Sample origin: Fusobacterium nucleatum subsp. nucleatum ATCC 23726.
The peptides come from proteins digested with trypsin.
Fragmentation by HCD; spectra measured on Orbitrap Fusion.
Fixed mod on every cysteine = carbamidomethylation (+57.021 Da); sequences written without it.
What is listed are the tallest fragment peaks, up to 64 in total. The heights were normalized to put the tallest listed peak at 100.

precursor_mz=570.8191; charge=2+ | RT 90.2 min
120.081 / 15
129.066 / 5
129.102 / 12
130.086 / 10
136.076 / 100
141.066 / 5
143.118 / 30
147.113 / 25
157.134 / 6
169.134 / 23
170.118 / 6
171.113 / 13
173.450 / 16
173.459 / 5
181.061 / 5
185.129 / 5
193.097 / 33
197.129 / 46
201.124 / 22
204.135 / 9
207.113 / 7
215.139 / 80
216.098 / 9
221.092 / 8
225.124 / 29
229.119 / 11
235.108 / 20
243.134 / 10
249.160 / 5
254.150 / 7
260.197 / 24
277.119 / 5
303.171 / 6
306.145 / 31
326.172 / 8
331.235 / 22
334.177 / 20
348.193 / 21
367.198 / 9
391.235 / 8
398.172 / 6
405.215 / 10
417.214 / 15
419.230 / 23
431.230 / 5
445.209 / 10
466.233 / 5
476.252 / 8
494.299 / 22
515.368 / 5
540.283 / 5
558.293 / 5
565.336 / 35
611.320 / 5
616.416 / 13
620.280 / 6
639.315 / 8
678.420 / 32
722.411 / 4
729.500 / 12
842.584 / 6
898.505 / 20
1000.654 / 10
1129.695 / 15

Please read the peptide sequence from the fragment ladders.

Precursor m/z 570.8191, charge 2+, neutral mass 1139.624 Da.

y ladder, read from the C-terminal end, beginning with water plus a proton (19.018):
y1 147.113: +128.095 = K
y2 260.197: +113.084 = L/I
y3 331.235: +71.038 = A
y4 494.299: +163.064 = Y
y5 565.336: +71.037 = A
y6 678.420: +113.084 = L/I
y8 898.505: +220.085 = a gap (could be G + Y, in either order)
End of the y ladder to MH+: 242.13 = a gap (could be E + L/I, or K + N, in either order)

Together the steps give <gap 242.13><gap 220.085>LAYALK, with each open stretch written as its mass. I and L are not distinguished.

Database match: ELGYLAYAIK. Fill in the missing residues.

The gap of 242.13 is EL, calculated 242.127.
The gap of 220.085 is GY, calculated 220.085.
Its calculated mass is 1139.623 Da, and the precursor gives 1139.624.

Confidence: confident, 99%
Peak identities:
  136.076 imm(Y)
  215.139 a2
  565.336 y5
  193.097 internal GY-CO
  678.420 y6
  306.145 internal AYA
  225.124 b2-H2O
  147.113 y1
  260.197 y2
  419.230 internal LAYA
  494.299 y4
  331.235 y3
  348.193 internal YLA
  334.177 internal LGY
  898.505 y8
  235.108 internal AY
  129.102 y1-H2O
  243.134 b2
  405.215 internal GYLA
  130.086 y1-NH3
  445.209 b4-H2O
  221.092 internal GY
  207.113 internal AY-CO
  157.134 internal LA-CO
  185.129 internal LA
  558.293 b5-H2O
Probable co-eluting peptide: AVSQPVEGTILTVIRK/3 at m/z 571.01, with b2 171.113, y4 515.368, y5 616.416, y6 729.500, y7 842.584, y9 1000.654, y10 1129.695